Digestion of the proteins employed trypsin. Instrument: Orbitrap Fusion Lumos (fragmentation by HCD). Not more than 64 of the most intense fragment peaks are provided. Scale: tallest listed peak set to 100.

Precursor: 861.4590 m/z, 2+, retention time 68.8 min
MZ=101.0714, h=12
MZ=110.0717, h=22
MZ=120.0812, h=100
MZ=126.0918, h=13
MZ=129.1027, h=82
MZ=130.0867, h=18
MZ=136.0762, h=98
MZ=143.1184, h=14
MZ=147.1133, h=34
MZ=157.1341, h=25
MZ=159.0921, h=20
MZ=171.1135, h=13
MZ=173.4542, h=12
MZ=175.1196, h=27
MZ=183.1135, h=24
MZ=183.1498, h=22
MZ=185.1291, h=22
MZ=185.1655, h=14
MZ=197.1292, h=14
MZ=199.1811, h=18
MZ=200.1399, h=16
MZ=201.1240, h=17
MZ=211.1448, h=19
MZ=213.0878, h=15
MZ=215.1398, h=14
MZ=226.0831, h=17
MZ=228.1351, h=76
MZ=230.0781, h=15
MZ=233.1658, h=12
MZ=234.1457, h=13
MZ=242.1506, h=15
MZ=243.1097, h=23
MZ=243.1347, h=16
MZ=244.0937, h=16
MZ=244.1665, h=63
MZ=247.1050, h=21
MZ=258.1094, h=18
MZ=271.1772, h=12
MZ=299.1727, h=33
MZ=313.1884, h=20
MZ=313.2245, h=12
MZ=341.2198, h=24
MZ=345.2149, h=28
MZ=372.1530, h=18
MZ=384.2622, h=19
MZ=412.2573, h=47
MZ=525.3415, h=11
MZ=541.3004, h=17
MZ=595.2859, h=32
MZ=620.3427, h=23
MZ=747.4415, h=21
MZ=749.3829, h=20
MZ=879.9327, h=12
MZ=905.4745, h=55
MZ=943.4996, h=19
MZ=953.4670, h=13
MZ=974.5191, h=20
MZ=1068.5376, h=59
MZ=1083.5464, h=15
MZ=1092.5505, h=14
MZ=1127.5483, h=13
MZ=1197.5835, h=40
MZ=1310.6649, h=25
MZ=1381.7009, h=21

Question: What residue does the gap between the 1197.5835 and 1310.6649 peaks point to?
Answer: The residue mass of leucine or isoleucine (L/I) is 113.0841, which matches the gap of 113.0814.

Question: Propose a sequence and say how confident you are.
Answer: GAVIALEYGVEGFATPK
Estimated probability: 99%

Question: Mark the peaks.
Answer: [(101.0714, "a2"), (120.0812, "F immonium"), (129.1027, "y1-H2O"), (130.0867, "y1-NH3"), (136.0762, "Y immonium"), (143.1184, "internal AV-CO"), (147.1133, "y1"), (157.1341, "internal IA-CO"), (171.1135, "internal AV"), (185.1291, "internal IA"), (200.1399, "a3"), (215.1398, "internal LE-CO"), (228.1351, "b3"), (243.1347, "internal LE"), (244.1665, "y2"), (313.2245, "a4"), (341.2198, "b4"), (345.2149, "y3"), (384.2622, "a5"), (412.2573, "b5"), (525.3415, "b6"), (620.3427, "y6"), (749.3829, "y7"), (905.4745, "y9"), (1068.5376, "y10"), (1197.5835, "y11"), (1310.6649, "y12"), (1381.7009, "y13")]

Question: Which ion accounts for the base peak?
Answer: m/z: 120.0812 | Ion: F immonium | Description: the immonium ion of phenylalanine

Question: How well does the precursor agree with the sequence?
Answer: Calculation gives m/z 861.4591, hence an error of -0.1 ppm.